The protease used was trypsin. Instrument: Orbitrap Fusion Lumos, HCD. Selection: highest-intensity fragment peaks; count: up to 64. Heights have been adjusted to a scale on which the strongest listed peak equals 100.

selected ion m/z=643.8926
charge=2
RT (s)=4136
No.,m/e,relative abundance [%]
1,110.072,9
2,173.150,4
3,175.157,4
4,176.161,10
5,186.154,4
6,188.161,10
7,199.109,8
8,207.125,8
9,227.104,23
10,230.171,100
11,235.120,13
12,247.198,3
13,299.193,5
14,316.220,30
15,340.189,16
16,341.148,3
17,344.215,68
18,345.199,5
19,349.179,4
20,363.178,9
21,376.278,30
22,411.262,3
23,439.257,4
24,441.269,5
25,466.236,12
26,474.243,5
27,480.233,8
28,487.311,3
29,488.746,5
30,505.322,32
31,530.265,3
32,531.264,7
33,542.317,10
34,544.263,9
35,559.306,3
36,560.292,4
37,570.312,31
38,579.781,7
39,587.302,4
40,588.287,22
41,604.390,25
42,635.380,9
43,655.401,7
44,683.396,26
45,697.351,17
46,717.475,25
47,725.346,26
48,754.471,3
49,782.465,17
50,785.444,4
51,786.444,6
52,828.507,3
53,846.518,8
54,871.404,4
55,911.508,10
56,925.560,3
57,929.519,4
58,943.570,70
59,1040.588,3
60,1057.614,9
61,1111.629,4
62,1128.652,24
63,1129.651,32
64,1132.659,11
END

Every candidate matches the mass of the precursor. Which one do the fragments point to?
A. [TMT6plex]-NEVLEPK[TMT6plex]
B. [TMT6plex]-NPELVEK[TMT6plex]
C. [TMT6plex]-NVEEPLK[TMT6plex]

[TMT6plex]-NPELVEK[TMT6plex] (B).

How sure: high, 99%
Assignments: cleaved tag 230.171, y6 943.570, b1 344.215, y2 505.322, b3 570.312, a1 316.220, y1 376.278, b4 683.396, y3 604.390, y4 717.475, int. PE 227.104, b5 782.465, int. PEL 340.189, b6 911.508, a3 542.317, precursor-17(2+) 635.380, int. PE-28 199.109, y5 846.518, a4 655.401, b2 441.269, int. PELV 439.257, y2-18 487.311, y5-18 828.507, a5 754.471, y6-18 925.560